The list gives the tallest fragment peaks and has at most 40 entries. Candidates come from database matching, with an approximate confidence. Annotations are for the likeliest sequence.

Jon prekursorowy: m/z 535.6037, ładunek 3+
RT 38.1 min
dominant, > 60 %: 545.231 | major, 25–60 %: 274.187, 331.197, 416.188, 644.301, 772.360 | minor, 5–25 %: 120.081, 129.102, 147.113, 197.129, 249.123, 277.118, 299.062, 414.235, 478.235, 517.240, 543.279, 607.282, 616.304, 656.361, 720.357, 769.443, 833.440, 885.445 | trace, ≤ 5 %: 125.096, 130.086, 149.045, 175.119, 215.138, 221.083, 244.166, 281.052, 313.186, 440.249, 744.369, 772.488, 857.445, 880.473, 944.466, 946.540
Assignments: 545.231 b5, 416.188 b4, 772.360 b7, 331.197 y3, 644.301 b6, 720.357 y6, 656.361 y6-CH4SO, 607.282 y5, 129.102 y1-H2O, 478.235 y4, 616.304 a6, 769.443 y7-CH4SO, 147.113 y1, 833.440 y7, 885.445 b8, 414.235 y4-CH4SO, 543.279 y5-CH4SO, 517.240 a5, 313.186 y3-H2O, 130.086 y1-NH3, 857.445 a8, 744.369 a7, 944.466 y8-NH3
Assignment: RGSDEVQILEM(+15.99)PSK - 0.99
Elemental formula: C66H113N19O25S
Calculated mass: 1603.7876 Da
Mass error: +1.1 ppm
Backbone bonds with an ion: 9 of 13
Source protein: Guanine nucleotide-binding protein subunit beta-like protein 1 (GNB1L, Q9BYB4)
Residues: 135-148
Taxon: Homo sapiens
Residues the ladder does not order: R1-D4, P12-S13

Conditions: Taxonomy: Homo sapiens. Spectra were acquired by HCD fragmentation.